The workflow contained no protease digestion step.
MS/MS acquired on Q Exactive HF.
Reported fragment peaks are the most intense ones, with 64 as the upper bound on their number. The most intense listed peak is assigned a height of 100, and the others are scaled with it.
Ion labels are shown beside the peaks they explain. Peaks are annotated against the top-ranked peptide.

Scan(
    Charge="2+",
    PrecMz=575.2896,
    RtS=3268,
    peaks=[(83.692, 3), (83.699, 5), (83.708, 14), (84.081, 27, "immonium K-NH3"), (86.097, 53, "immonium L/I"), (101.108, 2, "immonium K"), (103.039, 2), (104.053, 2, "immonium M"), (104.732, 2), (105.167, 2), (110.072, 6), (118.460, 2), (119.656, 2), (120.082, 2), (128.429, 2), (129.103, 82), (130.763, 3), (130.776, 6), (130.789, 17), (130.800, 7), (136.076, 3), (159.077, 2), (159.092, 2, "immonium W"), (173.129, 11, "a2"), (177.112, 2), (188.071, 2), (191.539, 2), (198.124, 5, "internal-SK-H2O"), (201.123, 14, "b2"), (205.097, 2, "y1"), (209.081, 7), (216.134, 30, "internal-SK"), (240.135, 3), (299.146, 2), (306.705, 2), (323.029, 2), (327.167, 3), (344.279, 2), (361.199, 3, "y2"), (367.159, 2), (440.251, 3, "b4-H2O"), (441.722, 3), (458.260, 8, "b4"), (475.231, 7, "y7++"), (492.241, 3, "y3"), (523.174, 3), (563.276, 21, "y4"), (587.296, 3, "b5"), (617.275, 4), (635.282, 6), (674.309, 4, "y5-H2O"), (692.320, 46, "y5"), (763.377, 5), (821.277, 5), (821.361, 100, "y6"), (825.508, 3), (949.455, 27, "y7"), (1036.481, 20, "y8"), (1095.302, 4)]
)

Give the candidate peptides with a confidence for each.
ISKEEAMRW [0.99]

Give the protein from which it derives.
Large ribosomal subunit protein uL5 (RPL11, P62913), residues 157 to 165.

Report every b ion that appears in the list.
b2, b4 and b5.

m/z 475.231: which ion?
The m/z 475.231 peak is y7++, meaning the last 7 residues (KEEAMRW), charge 2+.

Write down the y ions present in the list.
y1, y2, y3, y4, y5, y6, y7 and y8.